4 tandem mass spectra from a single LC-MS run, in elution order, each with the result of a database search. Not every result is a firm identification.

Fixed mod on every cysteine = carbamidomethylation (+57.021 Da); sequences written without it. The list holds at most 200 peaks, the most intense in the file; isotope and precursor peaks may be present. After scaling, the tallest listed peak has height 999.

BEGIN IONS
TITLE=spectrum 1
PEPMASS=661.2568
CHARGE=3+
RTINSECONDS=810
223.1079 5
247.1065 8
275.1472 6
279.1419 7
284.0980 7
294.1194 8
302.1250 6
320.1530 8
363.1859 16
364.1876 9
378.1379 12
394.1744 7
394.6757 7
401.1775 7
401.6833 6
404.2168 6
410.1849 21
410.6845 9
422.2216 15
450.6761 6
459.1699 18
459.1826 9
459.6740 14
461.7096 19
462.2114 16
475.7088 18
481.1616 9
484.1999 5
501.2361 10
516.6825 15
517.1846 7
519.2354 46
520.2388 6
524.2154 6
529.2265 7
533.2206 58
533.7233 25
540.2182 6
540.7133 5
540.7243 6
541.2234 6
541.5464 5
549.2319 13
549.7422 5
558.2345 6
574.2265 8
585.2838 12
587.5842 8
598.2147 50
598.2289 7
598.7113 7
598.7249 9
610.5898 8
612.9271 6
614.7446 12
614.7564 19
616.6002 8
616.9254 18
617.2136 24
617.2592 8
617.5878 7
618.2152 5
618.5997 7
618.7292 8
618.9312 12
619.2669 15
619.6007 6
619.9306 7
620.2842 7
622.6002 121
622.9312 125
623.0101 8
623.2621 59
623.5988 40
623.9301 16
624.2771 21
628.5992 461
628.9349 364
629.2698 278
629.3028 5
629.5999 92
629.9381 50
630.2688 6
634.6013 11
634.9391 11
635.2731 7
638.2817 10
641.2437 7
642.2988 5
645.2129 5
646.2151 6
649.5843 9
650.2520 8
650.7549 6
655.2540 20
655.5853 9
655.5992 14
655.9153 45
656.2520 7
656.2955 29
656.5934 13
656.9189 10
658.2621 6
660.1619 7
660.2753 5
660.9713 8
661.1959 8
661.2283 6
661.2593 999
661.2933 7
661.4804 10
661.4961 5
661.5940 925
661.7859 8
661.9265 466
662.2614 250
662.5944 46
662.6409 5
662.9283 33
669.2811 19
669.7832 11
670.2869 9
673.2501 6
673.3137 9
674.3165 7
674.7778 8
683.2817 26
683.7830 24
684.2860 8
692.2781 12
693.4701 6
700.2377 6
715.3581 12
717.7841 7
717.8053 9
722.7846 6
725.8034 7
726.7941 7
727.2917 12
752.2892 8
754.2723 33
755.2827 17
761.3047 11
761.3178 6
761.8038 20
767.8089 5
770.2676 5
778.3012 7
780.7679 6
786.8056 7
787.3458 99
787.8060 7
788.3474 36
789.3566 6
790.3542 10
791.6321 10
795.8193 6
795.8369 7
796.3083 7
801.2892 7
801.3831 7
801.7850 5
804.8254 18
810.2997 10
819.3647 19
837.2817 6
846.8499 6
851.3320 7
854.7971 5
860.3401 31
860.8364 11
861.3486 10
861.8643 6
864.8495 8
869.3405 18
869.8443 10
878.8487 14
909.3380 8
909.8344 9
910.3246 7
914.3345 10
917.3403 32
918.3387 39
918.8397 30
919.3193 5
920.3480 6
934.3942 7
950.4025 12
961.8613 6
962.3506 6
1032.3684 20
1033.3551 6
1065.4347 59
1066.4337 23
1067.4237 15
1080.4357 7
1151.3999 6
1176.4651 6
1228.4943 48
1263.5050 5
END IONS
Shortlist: {"RHQYSDYDYHSS(ph)SEK": 0.70, "RHQYSDYDYHS(ph)SSEK": 0.25}
Source protein: Tight junction protein 2 (TJP2, Q9UDY2) | Position in protein: 420-434
Ions assigned (first sequence): 363.19 = y3, 394.17 = b6++, 404.22 = b3-H2O, 410.18 = y7-H3PO4++, 410.68 = y7-H3PO4++ M+1, 422.22 = b3, 459.17 = y7++, 459.67 = y7++ M+1, 475.71 = b7++, 516.68 = y8++, 517.18 = y8++ M+1, 519.24 = y5-H3PO4, 520.24 = y5-H3PO4 M+1, 524.22 = b8-H2O++, 533.22 = b8++, 533.72 = b8++ M+1, 549.23 = y9-H3PO4++, 585.28 = b4, 598.21 = y9++, 598.71 = y9++ M+1, 614.76 = b9++, 617.21 = y5, 618.22 = y5 M+1, 628.60 = parent-H3PO4+++, 628.93 = parent-H3PO4+++ M+1, 629.27 = parent-H3PO4+++ M+2, 629.60 = parent-H3PO4+++ M+3, 650.25 = y11-H3PO4++, 650.75 = y11-H3PO4++ M+1, 655.25 = parent-H2O+++, 655.59 = parent-H2O+++ M+1, 656.30 = y6-H3PO4, 661.26 = parent+++, 674.78 = b10-NH3++, 683.28 = b10++, 683.78 = b10++ M+1, 684.29 = b10++ M+2, 717.81 = b11-H2O++, 726.79 = b11++, 727.29 = b11++ M+1, 754.27 = y6, 755.28 = y6 M+1, 761.30 = b12-H3PO4++, 761.80 = b12-H3PO4++ M+1, 780.77 = y12++, 787.35 = b6, 788.35 = b6 M+1, 789.36 = b6 M+2, 795.82 = y13-H3PO4++, 801.29 = b12-H2O++, 801.79 = b12-H2O++ M+1, 804.83 = b13-H3PO4++, 810.30 = b12++, 819.36 = y7-H3PO4, 869.34 = b14-H3PO4++, 869.84 = b14-H3PO4++ M+1, 909.34 = b14-H2O++, 909.83 = b14-H2O++ M+1, 917.34 = y7, 918.34 = b14++, 918.84 = b14++ M+1, 934.39 = y8-H3PO4, 950.40 = b7, 1032.37 = y8, 1065.43 = b8, 1066.43 = b8 M+1, 1228.49 = b9

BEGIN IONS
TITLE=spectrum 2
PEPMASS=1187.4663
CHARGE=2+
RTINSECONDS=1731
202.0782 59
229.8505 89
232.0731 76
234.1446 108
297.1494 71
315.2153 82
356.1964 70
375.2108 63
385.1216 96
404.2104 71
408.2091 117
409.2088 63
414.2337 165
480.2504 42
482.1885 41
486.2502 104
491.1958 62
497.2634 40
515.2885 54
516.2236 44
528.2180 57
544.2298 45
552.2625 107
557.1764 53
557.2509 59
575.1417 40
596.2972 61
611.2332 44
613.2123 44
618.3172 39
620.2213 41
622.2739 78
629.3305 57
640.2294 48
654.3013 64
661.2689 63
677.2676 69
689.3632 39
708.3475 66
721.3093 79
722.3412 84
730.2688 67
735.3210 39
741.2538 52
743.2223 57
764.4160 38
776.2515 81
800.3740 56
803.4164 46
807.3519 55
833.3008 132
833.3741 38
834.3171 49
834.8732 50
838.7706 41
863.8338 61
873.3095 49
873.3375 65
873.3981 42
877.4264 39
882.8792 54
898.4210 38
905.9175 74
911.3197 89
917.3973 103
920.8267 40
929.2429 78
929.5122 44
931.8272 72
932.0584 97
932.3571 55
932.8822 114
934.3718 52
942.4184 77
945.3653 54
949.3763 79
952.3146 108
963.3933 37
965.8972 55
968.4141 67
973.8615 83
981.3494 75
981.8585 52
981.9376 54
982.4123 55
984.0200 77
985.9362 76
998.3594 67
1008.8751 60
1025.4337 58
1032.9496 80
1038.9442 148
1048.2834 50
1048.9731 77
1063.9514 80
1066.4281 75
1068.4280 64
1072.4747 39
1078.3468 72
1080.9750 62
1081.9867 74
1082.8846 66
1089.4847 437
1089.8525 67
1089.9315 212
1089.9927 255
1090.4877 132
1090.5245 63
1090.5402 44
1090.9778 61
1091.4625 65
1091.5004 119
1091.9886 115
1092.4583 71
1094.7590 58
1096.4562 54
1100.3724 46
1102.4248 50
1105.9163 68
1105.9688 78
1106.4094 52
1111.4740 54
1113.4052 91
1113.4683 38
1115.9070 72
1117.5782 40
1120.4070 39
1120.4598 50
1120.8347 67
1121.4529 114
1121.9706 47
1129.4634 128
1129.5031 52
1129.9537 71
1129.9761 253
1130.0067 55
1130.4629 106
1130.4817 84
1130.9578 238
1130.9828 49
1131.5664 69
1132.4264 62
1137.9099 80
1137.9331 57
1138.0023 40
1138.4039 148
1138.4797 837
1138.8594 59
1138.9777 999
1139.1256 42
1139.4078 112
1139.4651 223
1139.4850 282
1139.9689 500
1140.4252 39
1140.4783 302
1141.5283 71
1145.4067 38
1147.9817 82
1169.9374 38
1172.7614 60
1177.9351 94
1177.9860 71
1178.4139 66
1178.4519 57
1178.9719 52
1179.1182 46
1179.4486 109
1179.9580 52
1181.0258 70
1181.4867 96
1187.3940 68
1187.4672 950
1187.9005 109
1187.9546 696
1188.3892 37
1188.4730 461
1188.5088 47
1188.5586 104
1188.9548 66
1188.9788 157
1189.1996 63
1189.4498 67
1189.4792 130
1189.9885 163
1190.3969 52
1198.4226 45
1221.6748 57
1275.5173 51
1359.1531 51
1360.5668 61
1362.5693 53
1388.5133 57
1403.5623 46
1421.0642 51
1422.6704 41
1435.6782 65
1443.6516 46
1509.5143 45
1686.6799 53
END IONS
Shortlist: {"NSLVTGGEDDRMS(ph)VNS(ph)GSSSSK": 0.75, "NSLVTGGEDDRMS(ph)VNSGS(ph)SSSK": 0.05}
Ions assigned (first sequence): 234.14 = y2, 408.21 = y4, 409.21 = y4 M+1, 414.23 = b4, 552.26 = y6, 629.33 = b7, 735.32 = y8-H3PO4, 833.30 = y8, 873.31 = y15++, 873.40 = b9, 931.83 = b17-NH3++, 1132.43 = y11-H3PO4, 1138.48 = parent-H3PO4++, 1138.98 = parent-H3PO4++ M+1, 1178.45 = parent-H2O++, 1187.47 = parent++, 1403.56 = y13-H3PO4, 1443.65 = b14-H3PO4

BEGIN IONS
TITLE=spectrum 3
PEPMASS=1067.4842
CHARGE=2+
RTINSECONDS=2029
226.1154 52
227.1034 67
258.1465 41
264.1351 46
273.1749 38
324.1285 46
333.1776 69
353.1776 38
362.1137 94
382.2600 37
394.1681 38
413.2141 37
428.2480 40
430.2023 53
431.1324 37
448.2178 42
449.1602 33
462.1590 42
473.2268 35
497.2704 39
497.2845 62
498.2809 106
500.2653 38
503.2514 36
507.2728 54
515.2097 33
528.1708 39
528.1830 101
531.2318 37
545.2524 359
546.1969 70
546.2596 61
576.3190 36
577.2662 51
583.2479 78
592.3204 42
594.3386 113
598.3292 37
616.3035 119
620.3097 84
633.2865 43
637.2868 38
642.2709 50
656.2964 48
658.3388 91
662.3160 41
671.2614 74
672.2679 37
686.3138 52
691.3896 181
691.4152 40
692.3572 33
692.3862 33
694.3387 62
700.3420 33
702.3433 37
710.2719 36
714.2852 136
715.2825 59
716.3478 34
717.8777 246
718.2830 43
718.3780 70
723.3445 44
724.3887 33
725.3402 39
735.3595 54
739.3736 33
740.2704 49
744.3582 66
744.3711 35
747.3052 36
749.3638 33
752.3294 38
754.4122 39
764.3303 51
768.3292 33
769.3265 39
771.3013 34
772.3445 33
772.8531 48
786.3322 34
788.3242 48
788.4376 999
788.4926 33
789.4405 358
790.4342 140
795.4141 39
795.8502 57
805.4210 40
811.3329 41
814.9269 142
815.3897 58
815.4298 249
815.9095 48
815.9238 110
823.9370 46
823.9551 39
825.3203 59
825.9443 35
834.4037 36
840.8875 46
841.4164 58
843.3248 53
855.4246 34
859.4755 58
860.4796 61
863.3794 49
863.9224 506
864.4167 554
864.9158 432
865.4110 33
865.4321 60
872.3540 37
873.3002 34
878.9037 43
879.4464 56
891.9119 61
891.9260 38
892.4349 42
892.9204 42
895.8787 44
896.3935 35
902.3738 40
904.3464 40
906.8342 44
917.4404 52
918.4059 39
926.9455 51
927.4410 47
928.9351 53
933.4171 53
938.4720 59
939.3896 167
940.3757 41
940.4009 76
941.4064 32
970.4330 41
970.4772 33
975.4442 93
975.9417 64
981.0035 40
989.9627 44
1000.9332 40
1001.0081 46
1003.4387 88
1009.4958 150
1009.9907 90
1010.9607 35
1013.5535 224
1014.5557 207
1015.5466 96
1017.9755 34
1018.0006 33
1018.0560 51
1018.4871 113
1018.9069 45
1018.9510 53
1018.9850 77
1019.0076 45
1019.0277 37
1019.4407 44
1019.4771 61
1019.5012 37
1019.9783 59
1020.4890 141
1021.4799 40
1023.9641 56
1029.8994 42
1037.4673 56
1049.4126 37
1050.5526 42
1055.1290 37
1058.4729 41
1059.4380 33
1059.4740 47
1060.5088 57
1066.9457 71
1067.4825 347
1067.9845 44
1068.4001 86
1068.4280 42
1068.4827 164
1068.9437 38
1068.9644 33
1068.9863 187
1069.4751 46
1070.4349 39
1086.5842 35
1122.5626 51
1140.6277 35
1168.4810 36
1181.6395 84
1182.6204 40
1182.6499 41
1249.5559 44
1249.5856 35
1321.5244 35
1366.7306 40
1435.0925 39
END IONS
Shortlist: {"DYEPPSPS(ph)PAPGAPPPPPQR": 0.75, "DYEPPS(ph)PSPAPGAPPPPPQR": 0.25}
Source protein: Afadin (AFDN, P55196) | Position in protein: 1691-1710
Ions assigned (first sequence): 497.28 = y4, 507.27 = y10++, 546.20 = internal PPSPS(ph), 594.34 = y5, 671.26 = b6-H2O, 672.27 = b6-H2O M+1, 691.39 = y6, 717.88 = y15-H3PO4++, 718.38 = y15-H3PO4++ M+1, 723.34 = y14++, 768.33 = b7-H2O, 786.33 = b7, 788.44 = y7, 789.44 = y7 M+1, 814.93 = y17-H3PO4++, 815.39 = y16++, 815.43 = y17-H3PO4++ M+1, 859.48 = y8, 860.48 = y8 M+1, 863.92 = y17++, 864.42 = y17++ M+1, 864.92 = y17++ M+2, 865.41 = y17++ M+3, 879.45 = y18-H3PO4++, 1013.55 = y10, 1014.56 = y10 M+1, 1018.49 = parent-H3PO4++, 1018.99 = parent-H3PO4++ M+1, 1058.47 = parent-H2O++, 1067.48 = parent++, 1067.98 = parent++ M+1, 1181.64 = y12, 1182.65 = y12 M+1

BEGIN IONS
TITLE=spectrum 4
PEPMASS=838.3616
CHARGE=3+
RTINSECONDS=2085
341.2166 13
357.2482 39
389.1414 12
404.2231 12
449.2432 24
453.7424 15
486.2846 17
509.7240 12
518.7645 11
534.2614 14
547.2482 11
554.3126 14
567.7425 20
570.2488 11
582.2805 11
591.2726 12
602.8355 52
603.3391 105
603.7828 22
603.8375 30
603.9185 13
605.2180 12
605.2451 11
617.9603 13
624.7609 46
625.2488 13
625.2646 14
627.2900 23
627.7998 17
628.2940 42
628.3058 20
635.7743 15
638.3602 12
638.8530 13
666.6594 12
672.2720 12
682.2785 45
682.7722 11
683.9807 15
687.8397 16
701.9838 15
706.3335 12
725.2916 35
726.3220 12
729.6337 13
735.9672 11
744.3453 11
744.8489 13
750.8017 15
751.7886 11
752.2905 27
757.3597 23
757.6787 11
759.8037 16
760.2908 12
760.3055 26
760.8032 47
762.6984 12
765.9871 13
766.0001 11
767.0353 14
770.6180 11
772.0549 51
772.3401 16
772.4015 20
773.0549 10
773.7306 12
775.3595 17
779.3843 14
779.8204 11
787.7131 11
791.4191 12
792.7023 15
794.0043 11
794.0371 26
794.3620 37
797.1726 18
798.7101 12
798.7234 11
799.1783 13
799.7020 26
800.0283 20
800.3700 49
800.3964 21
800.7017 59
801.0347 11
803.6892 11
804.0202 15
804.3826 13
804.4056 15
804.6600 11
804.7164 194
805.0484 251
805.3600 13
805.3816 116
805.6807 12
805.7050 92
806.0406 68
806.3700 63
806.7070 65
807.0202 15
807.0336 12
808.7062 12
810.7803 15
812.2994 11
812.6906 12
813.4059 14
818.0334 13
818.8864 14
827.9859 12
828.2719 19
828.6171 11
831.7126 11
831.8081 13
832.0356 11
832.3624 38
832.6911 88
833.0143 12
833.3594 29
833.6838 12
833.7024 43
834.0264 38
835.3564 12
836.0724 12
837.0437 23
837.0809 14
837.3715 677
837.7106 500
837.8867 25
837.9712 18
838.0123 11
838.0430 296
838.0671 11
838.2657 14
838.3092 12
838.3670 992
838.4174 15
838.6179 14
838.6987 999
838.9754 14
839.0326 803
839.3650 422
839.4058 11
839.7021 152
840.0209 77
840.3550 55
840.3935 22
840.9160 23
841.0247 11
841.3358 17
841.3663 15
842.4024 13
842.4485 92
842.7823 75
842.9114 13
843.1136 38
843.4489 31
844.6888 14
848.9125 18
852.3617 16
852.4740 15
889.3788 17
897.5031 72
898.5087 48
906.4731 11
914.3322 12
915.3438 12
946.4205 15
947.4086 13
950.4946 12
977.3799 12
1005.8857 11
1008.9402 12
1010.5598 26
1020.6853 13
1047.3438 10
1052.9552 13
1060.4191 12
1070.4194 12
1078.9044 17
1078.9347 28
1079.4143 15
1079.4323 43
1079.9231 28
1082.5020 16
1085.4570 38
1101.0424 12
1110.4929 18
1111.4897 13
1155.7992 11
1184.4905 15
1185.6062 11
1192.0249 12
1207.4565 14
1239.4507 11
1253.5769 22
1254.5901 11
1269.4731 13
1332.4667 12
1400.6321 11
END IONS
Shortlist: {"ISEKEHS(ph)LEDNSS(ph)PNSLEPLK": 0.55, "IS(ph)EKEHSLEDNSS(ph)PNSLEPLK": 0.20, "ISEKEHSLEDNS(ph)S(ph)PNSLEPLK": 0.10}
Source protein: Synaptotagmin-like protein 2 (SYTL2, Q9HCH5) | Position in protein: 310-330
Ions assigned (first sequence): 357.25 = y3, 453.74 = b8-H3PO4++, 486.28 = y4, 624.76 = b10++, 625.26 = b10++ M+1, 682.28 = y12-NH3++, 706.33 = y13-H3PO4++, 725.29 = b12++, 759.80 = b13-H3PO4++, 760.31 = b13-H3PO4++ M+1, 760.80 = b13-H3PO4++ M+2, 805.71 = parent-H3PO4+++, 806.04 = parent-H3PO4+++ M+1, 806.37 = parent-H3PO4+++ M+2, 806.71 = parent-H3PO4+++ M+3, 832.36 = parent-H2O+++, 832.69 = parent-NH3+++, 838.37 = parent+++, 838.70 = parent+++ M+1, 839.03 = parent+++ M+2, 839.37 = parent+++ M+3, 897.50 = y8, 898.51 = y8 M+1, 906.47 = b8-H3PO4, 914.33 = b15++, 1005.89 = b17-NH3++, 1070.42 = b18-NH3++, 1078.93 = b18++, 1079.43 = b18++ M+1

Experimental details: Material from Homo sapiens was analysed. Proteolysis was carried out with trypsin. Instrument | autoflex.